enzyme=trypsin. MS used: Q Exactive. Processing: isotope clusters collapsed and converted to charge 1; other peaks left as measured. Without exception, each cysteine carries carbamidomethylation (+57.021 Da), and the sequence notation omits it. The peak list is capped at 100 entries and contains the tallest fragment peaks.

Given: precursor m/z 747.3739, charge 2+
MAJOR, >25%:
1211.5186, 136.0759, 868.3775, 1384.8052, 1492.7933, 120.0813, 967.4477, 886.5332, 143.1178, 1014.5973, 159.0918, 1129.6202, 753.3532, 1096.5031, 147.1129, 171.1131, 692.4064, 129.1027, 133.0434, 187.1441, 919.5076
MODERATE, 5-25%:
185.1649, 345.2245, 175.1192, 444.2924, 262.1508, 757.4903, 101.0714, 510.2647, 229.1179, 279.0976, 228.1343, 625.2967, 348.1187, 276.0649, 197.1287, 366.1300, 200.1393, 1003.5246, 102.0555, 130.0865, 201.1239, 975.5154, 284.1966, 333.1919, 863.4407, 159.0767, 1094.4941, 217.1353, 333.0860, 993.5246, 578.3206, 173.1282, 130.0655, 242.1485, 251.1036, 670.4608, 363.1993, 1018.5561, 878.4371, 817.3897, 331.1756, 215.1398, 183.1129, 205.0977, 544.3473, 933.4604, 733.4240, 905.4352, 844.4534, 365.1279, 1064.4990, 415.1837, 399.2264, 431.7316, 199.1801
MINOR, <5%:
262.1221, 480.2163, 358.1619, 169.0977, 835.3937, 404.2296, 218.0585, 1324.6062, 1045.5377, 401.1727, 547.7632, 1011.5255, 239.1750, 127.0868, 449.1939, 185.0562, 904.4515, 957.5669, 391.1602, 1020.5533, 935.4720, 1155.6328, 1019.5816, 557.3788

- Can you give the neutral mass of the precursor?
  A neutral mass of 1492.733 Da follows from (m/z − 1.00728) × 2.

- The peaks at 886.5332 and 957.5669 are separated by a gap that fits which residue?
  Gap of 71.0337 observed, consistent with residue mass 71.0371 for alanine (A).

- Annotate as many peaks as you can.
  102.0555,imm(E)
120.0813,imm(F)
133.0434,imm(C(cam))
175.1192,y(1)
205.0977,b(2)
345.2245,y(3)
365.1279,b(3)
444.2924,y(4)
557.3788,y(5)
670.4608,y(6)
757.4903,y(7)
886.5332,y(8)
957.5669,y(9)
1014.5973,y(10)
1129.6202,y(11)

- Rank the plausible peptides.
  FGCDGAESLIVGLR
Confidence: very strong
Competing matches: none close

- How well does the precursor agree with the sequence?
  Since the calculated m/z is 747.3745, the error works out to -0.8 ppm.

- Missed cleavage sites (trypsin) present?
  There are none.

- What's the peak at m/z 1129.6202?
  At m/z 1129.6202 the ion is y(11), which denotes the last 11 residues (DGAESLIVGLR), charge 1+.